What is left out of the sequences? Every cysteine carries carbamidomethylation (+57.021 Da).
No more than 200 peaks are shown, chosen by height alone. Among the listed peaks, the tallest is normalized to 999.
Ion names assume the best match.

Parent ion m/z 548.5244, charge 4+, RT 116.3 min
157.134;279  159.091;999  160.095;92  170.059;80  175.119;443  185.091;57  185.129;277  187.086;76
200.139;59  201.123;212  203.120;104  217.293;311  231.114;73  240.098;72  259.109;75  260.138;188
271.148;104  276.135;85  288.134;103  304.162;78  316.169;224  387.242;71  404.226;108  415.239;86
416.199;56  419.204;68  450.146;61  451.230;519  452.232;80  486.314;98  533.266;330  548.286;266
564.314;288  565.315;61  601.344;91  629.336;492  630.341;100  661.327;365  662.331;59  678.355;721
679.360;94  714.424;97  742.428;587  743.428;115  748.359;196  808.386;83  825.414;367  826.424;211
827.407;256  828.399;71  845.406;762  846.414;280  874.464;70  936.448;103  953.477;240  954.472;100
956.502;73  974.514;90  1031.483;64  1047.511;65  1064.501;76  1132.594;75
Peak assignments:
* 175.119 = y1 +R
* 404.226 = y3 +TQ
* 533.266 = y4 +E
* 661.327 = y5 +Q
* 748.359 = y6 +S
* 845.406 = y7 +P
* 1031.483 = y8 +W
* 419.204 = b3 +DFR
* 629.336 = b5 +PL
* 742.428 = b6 +L
* 974.514 = b8 +MT
* 827.407 = y7-H2O
* 956.502 = b8-H2O
* 936.448 = b15-NH3++
* 601.344 = a5
* 714.424 = a6
* 185.091 = internal PS
* 260.138 = internal TW-CO
* 288.134 = internal TW
* 159.091 = imm(W)
* 160.095 = imm(W) isotope
* 630.341 = b5 isotope
* 662.331 = y5 isotope
* 743.428 = b6 isotope
* 846.414 = y7 isotope
Candidate: DFRPLLMTWWPSQETQR [0.99]
Modifications: none
Formula: C100H147N27O27S
Share of listed intensity explained: 51%
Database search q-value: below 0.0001
Protein match: Glucosyltransferase-I (gtfB, P08987)
Residues: 265-281
Neutral mass: 2190.068 Da
Residues whose order the peaks leave open: D1-R3, P4-L5, M7-T8, T15-Q16
Likely interfering peptide: LAMVFQQFNLFER (3+), giving b2 185.129, y2 304.162, b3 316.169, b4 415.239, y3 451.230, y4 564.314, y5 678.355

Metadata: The sample is from Streptococcus mutans serotype C. Recorded for this sample: material: cytoplasmic membrane; medium: Terleckyj defined medium; genotype: srtA deletion. Digestion enzyme: trypsin. The instrument was Q Exactive HF.